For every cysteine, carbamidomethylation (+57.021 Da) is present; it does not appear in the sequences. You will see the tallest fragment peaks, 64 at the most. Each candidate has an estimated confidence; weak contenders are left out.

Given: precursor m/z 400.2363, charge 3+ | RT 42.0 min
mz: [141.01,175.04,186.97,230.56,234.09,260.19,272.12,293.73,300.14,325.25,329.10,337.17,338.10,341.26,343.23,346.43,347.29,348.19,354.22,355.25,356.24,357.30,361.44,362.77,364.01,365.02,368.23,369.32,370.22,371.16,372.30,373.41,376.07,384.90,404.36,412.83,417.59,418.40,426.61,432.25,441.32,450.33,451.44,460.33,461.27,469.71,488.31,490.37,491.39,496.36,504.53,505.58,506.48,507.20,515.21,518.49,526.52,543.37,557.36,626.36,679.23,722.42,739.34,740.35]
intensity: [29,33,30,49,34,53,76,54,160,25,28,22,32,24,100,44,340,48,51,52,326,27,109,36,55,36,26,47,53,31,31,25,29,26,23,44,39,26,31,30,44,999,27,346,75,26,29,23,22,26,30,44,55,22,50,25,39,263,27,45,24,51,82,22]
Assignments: 234.09: y2 +SK, 347.29: y3 +L, 460.33: y4 +I, 626.36: b6, 739.34: b7 +L, 361.44: b7-H2O++, 461.27: y4 isotope, 740.35: b7 isotope
Putative peptide: FLHGNGLILSK
Confidence in the match: very high, 99%
Chemical formula: C56H91N15O14; Calculated monoisotopic mass: 1197.6870 Da; Precursor error: +0.1 ppm; Backbone bonds with an ion: 4 of 10

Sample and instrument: The sample was obtained from Saccharomyces cerevisiae. Recorded for this sample: material: cells; treatment: DSSO crosslinking 2.5 mM; extract: GFP-Trap pull-down. The protein sample was treated with trypsin for digestion. The spectra come from LTQ Orbitrap Velos, and fragmentation was by CID. Expect fragment mass errors of up to 0.5 m/z.